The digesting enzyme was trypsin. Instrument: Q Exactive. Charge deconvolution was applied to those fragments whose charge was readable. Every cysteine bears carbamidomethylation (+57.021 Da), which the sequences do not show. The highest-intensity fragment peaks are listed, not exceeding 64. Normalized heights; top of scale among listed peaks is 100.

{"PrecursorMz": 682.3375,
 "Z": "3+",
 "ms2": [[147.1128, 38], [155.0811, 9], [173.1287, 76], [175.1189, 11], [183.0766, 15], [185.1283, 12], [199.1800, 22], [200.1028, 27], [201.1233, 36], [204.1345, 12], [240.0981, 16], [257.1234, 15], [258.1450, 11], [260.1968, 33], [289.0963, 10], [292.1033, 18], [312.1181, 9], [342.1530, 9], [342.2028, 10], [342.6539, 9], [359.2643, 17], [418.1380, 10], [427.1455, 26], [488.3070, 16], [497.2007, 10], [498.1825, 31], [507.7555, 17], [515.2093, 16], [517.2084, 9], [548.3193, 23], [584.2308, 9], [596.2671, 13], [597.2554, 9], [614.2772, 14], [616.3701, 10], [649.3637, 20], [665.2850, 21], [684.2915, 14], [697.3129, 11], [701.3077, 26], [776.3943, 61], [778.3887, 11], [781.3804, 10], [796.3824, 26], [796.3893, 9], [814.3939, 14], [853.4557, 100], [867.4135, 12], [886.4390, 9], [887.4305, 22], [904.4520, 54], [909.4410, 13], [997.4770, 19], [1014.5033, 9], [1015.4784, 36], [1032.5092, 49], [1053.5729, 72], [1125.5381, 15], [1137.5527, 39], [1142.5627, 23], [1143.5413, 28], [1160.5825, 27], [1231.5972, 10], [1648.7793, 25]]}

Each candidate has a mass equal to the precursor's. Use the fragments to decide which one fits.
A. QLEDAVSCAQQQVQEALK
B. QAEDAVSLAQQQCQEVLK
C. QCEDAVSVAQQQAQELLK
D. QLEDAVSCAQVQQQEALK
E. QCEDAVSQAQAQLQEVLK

Pick B, QAEDAVSLAQQQCQEVLK. Matched b and y ions by option: 2 for A, 15 for B, 4 for C, 2 for D and 7 for E.

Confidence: confident
Ions assigned: int. SL-CO = 173.1287, y6 = 776.3943, y7 = 904.4520, y8 = 1032.5092, y1 = 147.1128, int. SL = 201.1233, y8-NH3 = 1015.4784, y2 = 260.1968, b5-NH3 = 498.1825, y9-NH3 = 1143.5413, y9 = 1160.5825, b2 = 200.1028, b7 = 701.3077, b8-H2O = 796.3824, b4-NH3 = 427.1455, y9-H2O = 1142.5627, y7-NH3 = 887.4305, y3 = 359.2643, y8-H2O^2+ = 507.7555, b5 = 515.2093, y4 = 488.3070, int. QQ = 257.1234, b2-NH3 = 183.0766, b6 = 614.2772, b8 = 814.3939, b6-H2O = 596.2671, int. LA = 185.1283, b9-H2O = 867.4135, int. AVS = 258.1450, y5 = 616.3701, int. EVL = 342.2028, b5-H2O = 497.2007, int. QC = 289.0963, y10 = 1231.5972, int. CQE = 418.1380, int. CQEV = 517.2084, b6-NH3 = 597.2554, b3-NH3 = 312.1181, y7-H2O = 886.4390, y8-H2O = 1014.5033